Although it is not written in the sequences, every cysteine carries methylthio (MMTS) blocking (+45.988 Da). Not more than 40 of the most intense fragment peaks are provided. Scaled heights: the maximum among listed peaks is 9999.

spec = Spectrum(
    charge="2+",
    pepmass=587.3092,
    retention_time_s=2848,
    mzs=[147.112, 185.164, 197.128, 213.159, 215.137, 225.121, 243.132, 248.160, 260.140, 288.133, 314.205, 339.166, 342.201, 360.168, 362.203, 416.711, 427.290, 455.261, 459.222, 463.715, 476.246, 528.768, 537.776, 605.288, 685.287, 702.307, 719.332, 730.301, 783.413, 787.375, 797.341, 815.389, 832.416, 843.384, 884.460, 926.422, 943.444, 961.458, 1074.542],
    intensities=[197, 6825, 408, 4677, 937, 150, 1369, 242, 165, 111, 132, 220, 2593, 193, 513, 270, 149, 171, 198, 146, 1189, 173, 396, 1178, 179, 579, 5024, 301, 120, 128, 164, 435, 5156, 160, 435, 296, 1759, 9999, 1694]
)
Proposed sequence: VLEINENNTK
Confidence: near certain
Molecular formula: C49H84N14O19
Explained intensity: 94%
Observed mass: 1172.604 Da
Residues whose order the peaks leave open: none
Matched peaks: y1 (147.11), a2 (185.16), b2 (213.16), LE-CO internal (215.14), LE-H2O internal (225.12), LE internal (243.13), y2 (248.16), a3 (314.21), b3 (342.20), y6++ (360.17), y3 (362.20), y7++ (416.71), y4-NH3 (459.22), y4 (476.25), y9-H2O++ (528.77), y9++ (537.78), y5 (605.29), y6-NH3 (702.31), y6 (719.33), y7-NH3 (815.39), y7 (832.42), y8-H2O (943.44), y8 (961.46), y9 (1074.54)

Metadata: Protease: trypsin. The mass spectrometer was LTQ Orbitrap Elite.